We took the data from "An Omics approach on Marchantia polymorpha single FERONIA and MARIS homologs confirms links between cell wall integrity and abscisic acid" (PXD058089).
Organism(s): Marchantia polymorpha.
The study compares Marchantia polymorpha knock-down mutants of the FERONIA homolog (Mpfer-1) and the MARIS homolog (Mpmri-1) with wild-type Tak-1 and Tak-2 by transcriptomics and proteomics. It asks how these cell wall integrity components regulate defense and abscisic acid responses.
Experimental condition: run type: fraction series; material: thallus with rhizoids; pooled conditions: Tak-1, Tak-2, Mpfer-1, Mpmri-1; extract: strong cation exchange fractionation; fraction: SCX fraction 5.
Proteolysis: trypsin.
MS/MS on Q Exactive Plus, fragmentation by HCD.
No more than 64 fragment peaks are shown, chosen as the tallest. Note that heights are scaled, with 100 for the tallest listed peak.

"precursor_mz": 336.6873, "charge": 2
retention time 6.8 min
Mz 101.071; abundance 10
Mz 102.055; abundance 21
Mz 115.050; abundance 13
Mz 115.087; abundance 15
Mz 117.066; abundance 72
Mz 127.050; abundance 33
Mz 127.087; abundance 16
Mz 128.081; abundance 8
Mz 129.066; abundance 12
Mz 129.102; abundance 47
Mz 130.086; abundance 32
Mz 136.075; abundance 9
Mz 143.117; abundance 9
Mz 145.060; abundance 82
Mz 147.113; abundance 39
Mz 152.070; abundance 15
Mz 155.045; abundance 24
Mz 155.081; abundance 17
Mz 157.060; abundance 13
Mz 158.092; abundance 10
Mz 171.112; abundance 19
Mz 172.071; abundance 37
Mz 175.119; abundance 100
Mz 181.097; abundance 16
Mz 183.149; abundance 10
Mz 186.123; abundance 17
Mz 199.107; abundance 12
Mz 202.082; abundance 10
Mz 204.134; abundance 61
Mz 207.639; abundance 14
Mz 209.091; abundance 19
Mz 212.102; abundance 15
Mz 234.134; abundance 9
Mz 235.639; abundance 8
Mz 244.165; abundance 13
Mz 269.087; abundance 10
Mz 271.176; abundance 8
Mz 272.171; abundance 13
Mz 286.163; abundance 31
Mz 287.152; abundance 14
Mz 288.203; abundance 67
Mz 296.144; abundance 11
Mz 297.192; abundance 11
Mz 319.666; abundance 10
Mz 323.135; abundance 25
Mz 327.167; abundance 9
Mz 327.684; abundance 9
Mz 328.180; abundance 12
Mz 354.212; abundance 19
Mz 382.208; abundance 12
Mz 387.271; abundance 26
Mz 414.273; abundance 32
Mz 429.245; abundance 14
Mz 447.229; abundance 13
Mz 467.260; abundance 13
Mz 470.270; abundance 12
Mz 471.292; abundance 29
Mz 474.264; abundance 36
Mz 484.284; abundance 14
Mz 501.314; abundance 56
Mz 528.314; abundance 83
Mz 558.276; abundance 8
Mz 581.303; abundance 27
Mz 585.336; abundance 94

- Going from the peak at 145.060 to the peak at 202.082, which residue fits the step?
  Spacing 57.022 -> glycine (G), residue mass 57.021.

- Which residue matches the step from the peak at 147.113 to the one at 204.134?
  The residue mass of glycine (G) is 57.021, which matches the gap of 57.021.

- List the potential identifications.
  SGGGPLGK (prob. 0.99)

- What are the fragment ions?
  m/z 147.113: y1
m/z 204.134: y2
m/z 414.273: y4
m/z 207.639: y4 2+
m/z 471.292: y5
m/z 528.314: y6
m/z 585.336: y7
m/z 145.060: b2
m/z 202.082: b3
m/z 129.102: y1-H2O
m/z 130.086: y1-NH3
m/z 186.123: y2-H2O
m/z 127.050: b2-H2O
m/z 117.066: a2
m/z 327.684: precursor-H2O 2+
m/z 172.071: internal GGG
m/z 212.102: internal GGP